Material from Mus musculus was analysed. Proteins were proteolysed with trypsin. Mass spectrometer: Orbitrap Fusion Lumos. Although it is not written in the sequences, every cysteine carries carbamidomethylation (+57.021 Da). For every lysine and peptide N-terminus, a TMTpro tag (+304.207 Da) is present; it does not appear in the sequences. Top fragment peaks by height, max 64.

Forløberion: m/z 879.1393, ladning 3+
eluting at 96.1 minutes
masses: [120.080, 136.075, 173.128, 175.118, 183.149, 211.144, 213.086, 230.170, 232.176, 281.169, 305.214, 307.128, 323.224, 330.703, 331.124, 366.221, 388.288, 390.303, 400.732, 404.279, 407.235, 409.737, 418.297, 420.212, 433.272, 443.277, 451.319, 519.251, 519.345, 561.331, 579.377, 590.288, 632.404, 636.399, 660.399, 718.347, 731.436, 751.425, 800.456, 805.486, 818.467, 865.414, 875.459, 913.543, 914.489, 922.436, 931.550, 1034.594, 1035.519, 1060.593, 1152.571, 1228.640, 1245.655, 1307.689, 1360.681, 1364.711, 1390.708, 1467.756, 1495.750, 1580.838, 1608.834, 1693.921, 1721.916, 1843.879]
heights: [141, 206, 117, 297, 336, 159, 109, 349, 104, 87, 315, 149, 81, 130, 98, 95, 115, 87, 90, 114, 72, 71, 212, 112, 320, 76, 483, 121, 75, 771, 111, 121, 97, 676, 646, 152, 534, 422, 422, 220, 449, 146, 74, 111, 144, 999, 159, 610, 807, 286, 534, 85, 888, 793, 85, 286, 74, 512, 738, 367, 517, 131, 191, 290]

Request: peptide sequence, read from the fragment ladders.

The 3+ precursor ion, m/z 879.1393, has neutral mass 2634.396 Da.

The y ladder begins at 19.018 (water plus a proton) and is read from the C-terminus:
y1 451.319: +432.301 = K(+304.21)
y2 579.377: +128.058 = Q
y3 636.399: +57.022 = G
y4 751.425: +115.026 = tentatively D
y5 914.489: +163.064 = Y
From the last y ion to the whole peptide (MH+): 1720.91 = an unresolved gap

b ions in order from the N-terminus, measured from a proton (1.007):
b1 418.297: +417.290 = L/I with the terminal +304.21
b2 519.345: +101.048 = T
b ion 1034.594: +515.249 = an unresolved gap
b ion 1307.689: +273.095 = tentatively C(+57.02) + L/I, or S + W, order unknown
b ion 1364.711: +57.022 = G
b ion 1495.750: +131.039 = M
b ion 1608.834: +113.084 = L/I
b ion 1721.916: +113.082 = L/I

The steps fix LT(515.249 Da)(273.095 Da)GMLLY(115.026 Da)GQK, where a mass stands for residues that they leave open. Each L may be isoleucine.

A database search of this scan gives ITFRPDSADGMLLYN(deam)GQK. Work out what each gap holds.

FRPD weighs 515.249, for the gap of 515.249.
SAD weighs 273.096, for the gap of 273.095.
N(deam) weighs 115.027, for the gap of 115.026.
The whole peptide comes to 2634.397 Da, against 2634.396 measured.

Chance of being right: 99%
Peak annotations:
imm F 120.080
imm Y 136.075
cleaved tag 305.214
SADG internal 331.124
a1 390.303
b1 418.297
y1 451.319
b2 519.345
y2 579.377
y3 636.399
y4 751.425
b4-NH3 805.486
y5 914.489
b6 1034.594
b9 1307.689
b10 1364.711
a11 1467.756
b11 1495.750
a12 1580.838
b12 1608.834
a13 1693.921
b13 1721.916